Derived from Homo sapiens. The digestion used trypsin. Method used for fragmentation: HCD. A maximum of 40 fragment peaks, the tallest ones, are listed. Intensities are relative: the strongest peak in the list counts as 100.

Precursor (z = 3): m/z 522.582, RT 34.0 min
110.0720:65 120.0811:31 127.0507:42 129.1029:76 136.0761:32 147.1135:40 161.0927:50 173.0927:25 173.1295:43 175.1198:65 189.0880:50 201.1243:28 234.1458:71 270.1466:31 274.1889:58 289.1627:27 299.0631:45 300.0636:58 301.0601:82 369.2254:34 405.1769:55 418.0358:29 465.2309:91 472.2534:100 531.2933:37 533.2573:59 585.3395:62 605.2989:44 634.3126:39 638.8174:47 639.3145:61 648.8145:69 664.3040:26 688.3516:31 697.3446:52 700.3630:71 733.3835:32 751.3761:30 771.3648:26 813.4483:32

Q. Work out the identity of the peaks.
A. 175.1198: y1 +R, 472.2534: y4 +PAE, 585.3395: y5 +I, 700.3630: y6 +D, 813.4483: y7 +L, 605.2989: y11(2+), 648.8145: y12(2+) +S, 697.3446: y13(2+) +P, 465.2309: y13(3+), 110.0720: H immonium

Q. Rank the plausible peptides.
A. GDPSDGSHLDIPAER
Conf.: confident
Other candidates: -